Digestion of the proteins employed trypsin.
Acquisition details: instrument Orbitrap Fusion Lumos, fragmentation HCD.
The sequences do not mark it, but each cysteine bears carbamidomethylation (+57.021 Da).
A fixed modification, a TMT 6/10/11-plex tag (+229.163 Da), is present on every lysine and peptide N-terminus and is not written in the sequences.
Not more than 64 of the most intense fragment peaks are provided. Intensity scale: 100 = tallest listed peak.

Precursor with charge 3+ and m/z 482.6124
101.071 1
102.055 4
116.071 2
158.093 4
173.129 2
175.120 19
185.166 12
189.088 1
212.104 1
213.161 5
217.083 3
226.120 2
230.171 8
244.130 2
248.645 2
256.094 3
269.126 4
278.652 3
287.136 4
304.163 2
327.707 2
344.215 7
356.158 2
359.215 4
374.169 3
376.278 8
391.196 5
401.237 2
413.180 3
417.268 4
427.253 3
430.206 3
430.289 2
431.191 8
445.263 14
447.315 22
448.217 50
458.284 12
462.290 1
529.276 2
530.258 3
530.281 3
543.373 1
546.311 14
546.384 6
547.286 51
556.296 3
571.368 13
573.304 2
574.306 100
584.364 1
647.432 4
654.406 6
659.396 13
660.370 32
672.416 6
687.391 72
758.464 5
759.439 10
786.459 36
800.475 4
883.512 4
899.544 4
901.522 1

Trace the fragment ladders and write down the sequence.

Charge 3+ and m/z 482.6124 put the neutral mass of the precursor at 1444.815 Da.

y ions in order from the C-terminus, measured from water plus a proton (19.018):
y1 175.120: +156.102 = R
y2 304.163: +129.043 = E
y3 391.196: +87.033 = S
y4 448.217: +57.021 = G
y5 547.286: +99.069 = V
y6 660.370: +113.084 = L/I
y7 759.439: +99.069 = V
What remains between the final y ion and the whole peptide (MH+)? 686.38 = a gap (residues unknown)

Series: b; read from: N-terminus; start: a proton (1.007):
b1 344.215: +343.208 = N with the terminal +229.16
b2 445.263: +101.048 = T
b3 574.306: +129.043 = E
b4 687.391: +113.085 = L/I
b5 786.459: +99.068 = V
b6 899.544: +113.085 = L/I

The spectrum matches NTEIVIVGSER, whose calculated mass is 1444.809 Da. Caveat: nothing in these steps tells L from I.

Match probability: 0.99
Ions assigned:
102.055  E immonium
158.093  y1-NH3
175.120  y1
185.166  internal IV-CO
189.088  internal SE-CO
213.161  internal IV
217.083  internal SE
226.120  internal VGS-H2O
230.171  cleaved tag
244.130  internal VGS
287.136  y2-NH3
304.163  y2
344.215  b1
374.169  y3-NH3
391.196  y3
417.268  a2
427.253  b2-H2O
430.206  y4-H2O
431.191  y4-NH3
445.263  b2
448.217  y4
529.276  y5-H2O
530.258  y5-NH3
546.311  a3
547.286  y5
556.296  b3-H2O
574.306  b3
659.396  a4
660.370  y6
687.391  b4
758.464  a5
759.439  y7
786.459  b5
899.544  b6